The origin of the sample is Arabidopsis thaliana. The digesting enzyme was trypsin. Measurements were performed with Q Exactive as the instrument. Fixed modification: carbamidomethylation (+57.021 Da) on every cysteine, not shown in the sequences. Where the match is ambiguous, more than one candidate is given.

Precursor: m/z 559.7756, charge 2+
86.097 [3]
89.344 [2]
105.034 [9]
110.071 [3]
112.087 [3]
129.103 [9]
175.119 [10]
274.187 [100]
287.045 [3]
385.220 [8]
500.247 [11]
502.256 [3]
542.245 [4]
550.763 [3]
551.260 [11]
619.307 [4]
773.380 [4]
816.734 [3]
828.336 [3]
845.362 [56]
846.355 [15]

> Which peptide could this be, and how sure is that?
RLDDETDVR (prob. 0.99)

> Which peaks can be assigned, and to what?
immonium L/I (86.097), immonium R-17 (112.087), y1 (175.119), y2 (274.187), b3 (385.220), b4 (500.247), parent-17(2+) (551.260), y5 (619.307), b7-17 (828.336), b7 (845.362)

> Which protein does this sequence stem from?
V-type proton ATPase subunit G3 (VHA-G3, Q9SZH0), residues 72 to 80 (shared; other genes: 3).